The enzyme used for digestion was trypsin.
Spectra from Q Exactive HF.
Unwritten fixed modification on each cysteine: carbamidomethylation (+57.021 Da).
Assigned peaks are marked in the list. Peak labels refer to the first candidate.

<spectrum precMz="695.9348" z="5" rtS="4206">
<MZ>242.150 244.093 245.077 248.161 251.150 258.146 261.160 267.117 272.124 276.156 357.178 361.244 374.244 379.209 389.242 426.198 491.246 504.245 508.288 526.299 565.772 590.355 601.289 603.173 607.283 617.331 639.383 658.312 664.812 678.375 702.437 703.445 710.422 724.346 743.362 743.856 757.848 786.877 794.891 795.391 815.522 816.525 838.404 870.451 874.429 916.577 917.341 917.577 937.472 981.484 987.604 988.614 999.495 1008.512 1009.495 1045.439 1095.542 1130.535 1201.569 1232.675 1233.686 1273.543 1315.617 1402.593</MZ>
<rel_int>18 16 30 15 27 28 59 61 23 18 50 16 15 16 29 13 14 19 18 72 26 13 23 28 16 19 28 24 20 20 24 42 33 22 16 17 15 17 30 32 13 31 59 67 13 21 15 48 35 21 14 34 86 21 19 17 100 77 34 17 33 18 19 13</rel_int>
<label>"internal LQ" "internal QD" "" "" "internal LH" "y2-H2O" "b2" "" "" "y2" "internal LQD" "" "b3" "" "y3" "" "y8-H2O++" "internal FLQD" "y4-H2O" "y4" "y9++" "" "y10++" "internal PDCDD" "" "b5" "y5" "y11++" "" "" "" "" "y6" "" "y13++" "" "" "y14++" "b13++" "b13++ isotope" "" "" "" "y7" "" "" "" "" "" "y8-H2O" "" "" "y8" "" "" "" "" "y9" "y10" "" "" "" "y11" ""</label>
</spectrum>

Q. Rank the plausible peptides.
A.
1. IFLQDIKKPDCDDWESGLNAMECALHLEK	0.99
Apparently also in the isolation window: GVDEATIIDILTK/2 at m/z 694.39, with y2 248.16, b3 272.12, y3 361.24, y6 702.44, y7 815.52, y8 916.58, y9 987.60